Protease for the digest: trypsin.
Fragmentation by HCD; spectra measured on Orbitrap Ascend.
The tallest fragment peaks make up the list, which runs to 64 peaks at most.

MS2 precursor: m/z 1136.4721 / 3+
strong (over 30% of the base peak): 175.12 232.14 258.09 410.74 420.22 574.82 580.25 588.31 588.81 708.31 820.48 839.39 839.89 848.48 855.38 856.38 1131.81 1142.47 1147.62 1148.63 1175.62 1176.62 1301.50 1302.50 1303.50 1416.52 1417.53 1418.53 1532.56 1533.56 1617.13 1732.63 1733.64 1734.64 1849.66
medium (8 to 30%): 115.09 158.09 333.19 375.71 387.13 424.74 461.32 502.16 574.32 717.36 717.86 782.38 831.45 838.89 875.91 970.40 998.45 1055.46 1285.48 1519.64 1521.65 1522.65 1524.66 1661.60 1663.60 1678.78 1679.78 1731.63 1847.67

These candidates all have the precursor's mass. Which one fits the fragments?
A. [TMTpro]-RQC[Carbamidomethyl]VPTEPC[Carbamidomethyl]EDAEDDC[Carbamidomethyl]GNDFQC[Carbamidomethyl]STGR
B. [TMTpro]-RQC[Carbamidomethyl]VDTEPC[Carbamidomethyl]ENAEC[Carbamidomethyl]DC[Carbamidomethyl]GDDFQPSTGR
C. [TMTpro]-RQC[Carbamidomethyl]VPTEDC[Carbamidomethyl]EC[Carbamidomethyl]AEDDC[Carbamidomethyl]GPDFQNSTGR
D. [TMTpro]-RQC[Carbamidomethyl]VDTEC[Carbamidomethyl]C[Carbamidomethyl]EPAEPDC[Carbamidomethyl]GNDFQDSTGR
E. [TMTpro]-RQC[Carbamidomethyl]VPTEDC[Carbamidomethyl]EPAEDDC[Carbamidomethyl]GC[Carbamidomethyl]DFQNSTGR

Answer: A
Matching the b and y ions to the spectrum gives 18 for A, 8 for B, 11 for C, 9 for D and 14 for E.

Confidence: firm
Peak annotations:
| m/z | ion |
|---|---|
| 158.09 | y1-NH3+ |
| 175.12 | y1+ |
| 232.14 | y2+ |
| 333.19 | y3+ |
| 387.13 | internal EPC[Carbamidomethyl] |
| 420.22 | y4+ |
| 424.74 | b4++ |
| 461.32 | b1+ |
| 502.16 | internal PC[Carbamidomethyl]ED |
| 580.25 | y5+ |
| 588.31 | b7++ |
| 708.31 | y6+ |
| 820.48 | a4+ |
| 831.45 | b4-NH3+ |
| 838.89 | b11++ |
| 848.48 | b4+ |
| 855.38 | y7+ |
| 856.38 | y7+ 13C |
| 970.40 | y8+ |
| 1147.62 | a7+ |
| 1148.63 | a7+ 13C |
| 1175.62 | b7+ |
| 1301.50 | y11+ |
| 1302.50 | y11+ 13C |
| 1303.50 | y11+ 13C2 |
| 1416.52 | y12+ |
| 1417.53 | y12+ 13C |
| 1418.53 | y12+ 13C2 |
| 1617.13 | b25++ |
| 1731.63 | y15+ |